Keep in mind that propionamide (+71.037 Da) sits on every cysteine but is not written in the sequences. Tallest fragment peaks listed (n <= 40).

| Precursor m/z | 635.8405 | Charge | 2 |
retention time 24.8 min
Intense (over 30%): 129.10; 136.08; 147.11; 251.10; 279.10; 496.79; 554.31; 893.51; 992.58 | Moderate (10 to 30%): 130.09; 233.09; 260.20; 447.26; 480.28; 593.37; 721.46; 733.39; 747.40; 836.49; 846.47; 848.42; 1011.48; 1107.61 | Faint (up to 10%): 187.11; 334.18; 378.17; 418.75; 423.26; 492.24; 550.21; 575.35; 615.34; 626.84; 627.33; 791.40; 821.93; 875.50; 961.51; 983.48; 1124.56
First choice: YDVGDKLGYLK
Probability correct: 0.99
Could also be: none close
Modifications: none; Calculated monoisotopic mass: 1269.6605 Da; Error: +4.7 ppm; Share of listed intensity explained: 91%; Source protein: UTP--glucose-1-phosphate uridylyltransferase (galU, A0A6N7INL9); Residues: 252-262; Neutral mass: 1269.666 Da
Peak assignments: {"y1": 147.11, "y2": 260.20, "y3": 423.26, "y4": 480.28, "y5": 593.37, "y6": 721.46, "y7": 836.49, "y7++": 418.75, "y8": 893.51, "y8++": 447.26, "y9": 992.58, "y9++": 496.79, "y10": 1107.61, "y10++": 554.31, "b2": 279.10, "b3": 378.17, "b5": 550.21, "b7": 791.40, "b8": 848.42, "b9": 1011.48, "b10": 1124.56, "y1-H2O": 129.10, "y1-NH3": 130.09, "y8-H2O": 875.50, "a2": 251.10, "a9": 983.48, "prec-H2O++": 626.84, "prec-NH3++": 627.33, "internal LGY": 334.18, "Y immonium": 136.08}

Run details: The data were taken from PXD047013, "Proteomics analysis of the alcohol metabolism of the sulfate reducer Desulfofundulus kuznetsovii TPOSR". The sample analysed here came from Desulfofundulus sp. TPOSR. Sample details: strain: TPOSR (DSM 110707); genome: GCF_011393055.1; material: cells; treatment: lactate (20 mM) as electron donor; time: mid-exponential phase. Proteins were digested with trypsin. Spectra were acquired by HCD fragmentation; the instrument was Orbitrap Exploris 480.